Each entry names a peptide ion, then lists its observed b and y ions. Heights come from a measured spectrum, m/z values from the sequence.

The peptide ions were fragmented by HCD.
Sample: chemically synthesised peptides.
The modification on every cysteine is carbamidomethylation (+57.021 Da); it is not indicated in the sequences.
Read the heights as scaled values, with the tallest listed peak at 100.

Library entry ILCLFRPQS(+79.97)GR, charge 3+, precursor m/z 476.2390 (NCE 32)
175.119	89	y1
227.175	100	b2
232.140	88	y2
387.206	51	b3
464.213	34	y7++
520.755	33	y8++
600.771	54	y9++
624.250	32	y5
657.313	42	y10++

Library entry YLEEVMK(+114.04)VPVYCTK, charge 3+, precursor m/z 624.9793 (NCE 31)
147.113	2	y1
248.160	3	y2
277.155	15	b2
384.191	30	y6++
406.197	5	b3
408.191	9	y3
535.240	8	b4
554.795	1	y8++
571.254	25	y4
620.315	4	y9++
634.308	9	b5
669.849	2	y10++
670.323	10	y5
765.349	5	b6
767.376	100	y6
866.444	12	y7
1007.487	6	b7
1106.555	1	b8
1108.582	3	y8
1239.622	2	y9

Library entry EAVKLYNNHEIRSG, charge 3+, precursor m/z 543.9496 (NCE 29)
201.087	39	b2
300.155	7	b3
319.172	11	y3
349.683	32	y6++
406.704	11	y7++
432.257	39	y4
463.726	14	y8++
535.275	14	b9++
541.334	7	b5
545.257	61	y9++
561.299	64	y5
599.796	11	b10++
601.799	96	y10++
665.847	100	y11++
698.358	18	y6
715.381	39	y12++
750.900	4	y13++
812.401	7	y7
926.444	7	y8
932.484	4	b8
1089.507	4	y9

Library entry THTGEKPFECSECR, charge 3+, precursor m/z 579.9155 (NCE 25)
239.114	51	b2
335.150	7	y2
340.162	8	b3
449.725	2	b8++
514.246	3	b9++
526.226	2	b5
542.713	10	y8++
551.224	4	y4
594.261	2	b10++
606.760	5	y9++
654.321	2	b6
671.282	2	y10++
699.792	22	y11++
702.298	2	b12++
711.255	6	y5
750.316	100	y12++
840.297	4	y6
987.366	2	y7
1084.419	9	y8

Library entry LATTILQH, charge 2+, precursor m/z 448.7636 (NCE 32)
156.077	100	y1
185.128	61	b2
255.655	2	y4++
284.135	31	y2
286.176	7	b3
387.224	9	b4
397.219	54	y3
500.308	4	b5
510.303	40	y4
611.351	32	y5
712.399	41	y6
783.436	18	y7

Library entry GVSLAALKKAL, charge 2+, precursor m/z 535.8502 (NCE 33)
132.102	9	y1
157.097	50	b2
203.139	21	y2
244.129	68	b3
322.229	3	y6++
331.234	35	y3
357.213	10	b4
357.747	27	y7++
414.289	29	y8++
428.250	9	b5
457.805	100	y9++
459.329	32	y4
470.303	16	b10++
499.287	8	b6
507.340	5	y10++
572.413	26	y5
612.372	5	b7
643.450	57	y6
714.487	86	y7
827.571	15	y8
868.561	8	b9
914.603	36	y9
939.599	2	b10